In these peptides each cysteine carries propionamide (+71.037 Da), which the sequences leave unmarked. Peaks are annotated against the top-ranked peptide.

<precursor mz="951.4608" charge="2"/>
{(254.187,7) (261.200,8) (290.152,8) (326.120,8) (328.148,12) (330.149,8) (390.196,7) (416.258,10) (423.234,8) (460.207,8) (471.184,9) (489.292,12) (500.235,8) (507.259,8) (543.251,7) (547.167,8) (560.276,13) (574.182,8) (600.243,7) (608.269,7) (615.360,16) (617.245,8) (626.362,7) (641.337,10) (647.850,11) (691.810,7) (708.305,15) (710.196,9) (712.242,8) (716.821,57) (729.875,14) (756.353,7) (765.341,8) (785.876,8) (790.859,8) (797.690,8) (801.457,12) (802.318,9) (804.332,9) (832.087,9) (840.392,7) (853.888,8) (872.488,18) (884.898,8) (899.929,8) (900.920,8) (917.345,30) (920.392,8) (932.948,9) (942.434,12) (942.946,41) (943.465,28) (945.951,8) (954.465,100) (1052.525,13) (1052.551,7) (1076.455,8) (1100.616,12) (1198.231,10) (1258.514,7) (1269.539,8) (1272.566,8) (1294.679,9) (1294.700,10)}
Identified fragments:
ion	m/z
y3 +LQR	416.258
y5 +QA	615.360
y7 +SV	801.457
y8 +A	872.488
y10 +DL	1100.616
y12 +GH	1294.679
y12 2+	647.850
b7	802.318
b8 +D	917.345
b13 2+	708.305
b12-H2O	1269.539
prec-NH3 2+	942.946
Candidate sequences:
1. NTDNYGHDLASVQALQR | 99%
Modifications: none
Formula: C79H124N26O29
Precursor error: +2.3 ppm
Matched intensity: 24%
Bonds covered: 8 of 16
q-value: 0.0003
Precursor neutral mass: 1900.907 Da
Specificity: one end was not made by the enzyme

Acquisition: Derived from Homo sapiens. Proteins were digested with trypsin. Mass spectrometer used: timsTOF Pro.